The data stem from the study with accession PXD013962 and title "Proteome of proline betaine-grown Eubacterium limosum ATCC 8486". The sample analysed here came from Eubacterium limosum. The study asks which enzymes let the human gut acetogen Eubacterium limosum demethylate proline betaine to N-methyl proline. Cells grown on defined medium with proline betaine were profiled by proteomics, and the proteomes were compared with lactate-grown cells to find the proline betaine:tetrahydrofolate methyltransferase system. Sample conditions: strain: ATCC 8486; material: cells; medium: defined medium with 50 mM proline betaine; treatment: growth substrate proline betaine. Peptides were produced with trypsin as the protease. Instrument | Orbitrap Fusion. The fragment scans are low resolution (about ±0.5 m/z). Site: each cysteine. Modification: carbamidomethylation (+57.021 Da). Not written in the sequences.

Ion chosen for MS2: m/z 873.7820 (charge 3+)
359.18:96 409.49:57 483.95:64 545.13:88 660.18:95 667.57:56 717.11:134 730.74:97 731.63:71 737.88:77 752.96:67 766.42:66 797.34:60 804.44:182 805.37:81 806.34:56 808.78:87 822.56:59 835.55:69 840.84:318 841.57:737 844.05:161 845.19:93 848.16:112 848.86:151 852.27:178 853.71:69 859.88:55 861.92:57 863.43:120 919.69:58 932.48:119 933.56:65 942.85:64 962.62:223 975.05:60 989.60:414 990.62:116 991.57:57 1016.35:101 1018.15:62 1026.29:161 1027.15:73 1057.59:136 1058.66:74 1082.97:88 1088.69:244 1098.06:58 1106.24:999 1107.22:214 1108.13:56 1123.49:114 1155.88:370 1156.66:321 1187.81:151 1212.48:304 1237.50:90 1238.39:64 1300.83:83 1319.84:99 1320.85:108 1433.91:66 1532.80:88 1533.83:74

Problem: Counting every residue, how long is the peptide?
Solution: A total of 23 residues.

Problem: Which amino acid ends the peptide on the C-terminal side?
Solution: Lysine (K).

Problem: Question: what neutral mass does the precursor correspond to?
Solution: First m/z − 1.00728, then × 3: 2618.324 Da.

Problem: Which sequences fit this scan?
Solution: VPLVCQSCIFDLVVGKPNAYPDK
Conf.: 99%

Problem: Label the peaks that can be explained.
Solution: y3 at 359.18, b4 at 409.49, y10++ at 545.13, b12++ at 717.11, y19+++ at 737.88, y7 at 804.44, y7 isotope at 805.37, y21+++ at 808.78, y22+++ at 840.84, y8 at 932.48, y8 isotope at 933.56, y9 at 989.60, y9 isotope at 990.62, y18++ at 1026.29, b9 at 1057.59, b9 isotope at 1058.66, y10 at 1088.69, y19++ at 1106.24, y20++ at 1155.88, y11 at 1187.81, y21++ at 1212.48, b22++ at 1237.50, y12 at 1300.83

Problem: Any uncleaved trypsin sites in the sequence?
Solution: Missed sites: 0.

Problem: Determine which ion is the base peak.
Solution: The peak at m/z 1106.24 comes from y19++, that is, the last 19 residues (CQSCIFDLVVGKPNAYPDK), charge 2+.

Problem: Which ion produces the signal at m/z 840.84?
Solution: You are looking at y22+++ at m/z 840.84, which corresponds to the last 22 residues (PLVCQSCIFDLVVGKPNAYPDK), charge 3+.

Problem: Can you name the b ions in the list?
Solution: b4, b9, b12 and b22.